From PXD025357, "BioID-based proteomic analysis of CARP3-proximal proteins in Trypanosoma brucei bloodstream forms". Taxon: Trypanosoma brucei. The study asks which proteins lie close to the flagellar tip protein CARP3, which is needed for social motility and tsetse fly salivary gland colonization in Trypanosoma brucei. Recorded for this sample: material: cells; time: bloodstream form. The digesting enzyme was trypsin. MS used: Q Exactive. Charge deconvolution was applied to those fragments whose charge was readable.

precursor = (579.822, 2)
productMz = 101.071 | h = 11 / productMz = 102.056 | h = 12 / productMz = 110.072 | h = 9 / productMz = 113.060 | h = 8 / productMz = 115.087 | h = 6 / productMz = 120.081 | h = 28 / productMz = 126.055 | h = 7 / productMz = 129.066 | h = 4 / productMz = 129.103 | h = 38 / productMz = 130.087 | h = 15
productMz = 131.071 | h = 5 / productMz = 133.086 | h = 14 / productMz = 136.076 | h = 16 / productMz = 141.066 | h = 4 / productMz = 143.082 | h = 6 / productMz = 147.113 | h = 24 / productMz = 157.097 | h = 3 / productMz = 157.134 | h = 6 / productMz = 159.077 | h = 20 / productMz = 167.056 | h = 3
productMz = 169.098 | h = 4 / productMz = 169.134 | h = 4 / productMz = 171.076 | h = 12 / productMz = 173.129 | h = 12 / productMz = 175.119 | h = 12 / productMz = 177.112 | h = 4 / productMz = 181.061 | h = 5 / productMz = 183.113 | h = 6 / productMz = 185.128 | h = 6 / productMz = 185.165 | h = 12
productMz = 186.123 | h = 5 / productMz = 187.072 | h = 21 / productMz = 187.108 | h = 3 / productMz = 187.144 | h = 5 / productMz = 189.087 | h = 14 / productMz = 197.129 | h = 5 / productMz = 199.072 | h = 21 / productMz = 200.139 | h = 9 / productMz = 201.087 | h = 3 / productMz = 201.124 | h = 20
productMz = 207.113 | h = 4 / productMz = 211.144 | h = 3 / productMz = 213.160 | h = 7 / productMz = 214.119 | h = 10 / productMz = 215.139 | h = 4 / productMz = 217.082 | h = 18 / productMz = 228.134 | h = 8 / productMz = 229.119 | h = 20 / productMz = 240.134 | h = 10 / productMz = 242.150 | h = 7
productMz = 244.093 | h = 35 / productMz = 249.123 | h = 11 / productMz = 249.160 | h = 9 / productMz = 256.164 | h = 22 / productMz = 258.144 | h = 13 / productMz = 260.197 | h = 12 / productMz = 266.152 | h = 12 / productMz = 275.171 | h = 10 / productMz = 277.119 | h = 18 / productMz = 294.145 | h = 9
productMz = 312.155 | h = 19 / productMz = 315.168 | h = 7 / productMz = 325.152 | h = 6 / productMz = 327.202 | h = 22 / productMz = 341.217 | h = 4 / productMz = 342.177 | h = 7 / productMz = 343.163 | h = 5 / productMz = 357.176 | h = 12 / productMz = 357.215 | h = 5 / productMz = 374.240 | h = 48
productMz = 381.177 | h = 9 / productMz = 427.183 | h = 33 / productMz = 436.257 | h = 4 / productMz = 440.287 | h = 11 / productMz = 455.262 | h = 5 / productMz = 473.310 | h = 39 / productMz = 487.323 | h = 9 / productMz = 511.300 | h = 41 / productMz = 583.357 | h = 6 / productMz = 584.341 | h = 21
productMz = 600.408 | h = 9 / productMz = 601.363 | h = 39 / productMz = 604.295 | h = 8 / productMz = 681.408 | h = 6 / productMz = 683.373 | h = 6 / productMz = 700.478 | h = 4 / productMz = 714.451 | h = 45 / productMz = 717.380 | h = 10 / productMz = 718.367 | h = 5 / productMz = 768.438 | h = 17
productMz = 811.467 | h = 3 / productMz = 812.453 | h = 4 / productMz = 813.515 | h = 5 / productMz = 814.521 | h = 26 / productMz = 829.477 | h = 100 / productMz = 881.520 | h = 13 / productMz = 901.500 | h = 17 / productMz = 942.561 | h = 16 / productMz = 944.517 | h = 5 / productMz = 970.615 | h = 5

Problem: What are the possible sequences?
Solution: ESIDLQVNLK
ID confidence: 99%

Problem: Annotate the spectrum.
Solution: 101.071 immonium Q | 102.056 a1+ | 129.103 y1-H2O+ | 130.087 y1-NH3+ | 147.113 y1+ | 189.087 a2+ | 199.072 b2-H2O+ | 217.082 b2+ | 260.197 y2+ | 312.155 b3-H2O+ | 327.202 internal VNL | 341.217 internal LQV | 342.177 internal QVN | 357.176 internal DLQ | 357.215 y3-NH3+ | 374.240 y3+ | 427.183 b4-H2O+ | 455.262 internal LQVN | 473.310 y4+ | 584.341 y5-NH3+ | 601.363 y5+ | 714.451 y6+ | 811.467 y7-H2O+ | 812.453 y7-NH3+ | 829.477 y7+ | 942.561 y8+

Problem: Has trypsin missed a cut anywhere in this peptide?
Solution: Missed sites: 0.